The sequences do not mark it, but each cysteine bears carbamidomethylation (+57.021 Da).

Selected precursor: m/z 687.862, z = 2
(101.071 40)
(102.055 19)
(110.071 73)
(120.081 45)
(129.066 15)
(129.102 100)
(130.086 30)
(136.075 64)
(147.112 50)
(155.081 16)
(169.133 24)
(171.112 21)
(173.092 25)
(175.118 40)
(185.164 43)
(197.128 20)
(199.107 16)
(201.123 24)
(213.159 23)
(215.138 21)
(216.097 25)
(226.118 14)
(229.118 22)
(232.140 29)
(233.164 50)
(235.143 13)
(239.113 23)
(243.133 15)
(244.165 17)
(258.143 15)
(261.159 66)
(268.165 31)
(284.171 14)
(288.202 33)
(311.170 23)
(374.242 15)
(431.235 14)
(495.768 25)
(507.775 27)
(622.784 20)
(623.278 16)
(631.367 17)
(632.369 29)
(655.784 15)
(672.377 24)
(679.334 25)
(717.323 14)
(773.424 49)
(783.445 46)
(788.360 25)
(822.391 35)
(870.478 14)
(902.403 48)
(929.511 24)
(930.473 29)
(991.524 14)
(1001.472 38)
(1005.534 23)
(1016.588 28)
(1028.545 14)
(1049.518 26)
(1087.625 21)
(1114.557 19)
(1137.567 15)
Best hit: FLIVNAQQNDGR
Match confidence: near certain
Modified residues: none
Elemental formula: C59H95N19O19
Calculated mass: 1373.7052 Da
Organism: Sparus aurata
Ion assignments: {"b2": 261.159, "a2": 233.164, "y8": 902.403, "imm. F": 120.081, "y1": 175.118, "imm. Q": 101.071, "y9": 1001.472, "y2": 232.140, "y7": 788.360, "y10": 1114.557, "b3": 374.242, "b9": 1028.545, "y6": 717.323}

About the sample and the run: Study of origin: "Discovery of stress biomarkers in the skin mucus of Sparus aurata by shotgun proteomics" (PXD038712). The sample is from Sparus aurata. Sample details: material: skin mucus; treatment: hypoxia. Cleavage enzyme: trypsin. Tandem mass spectra were obtained on Q Exactive.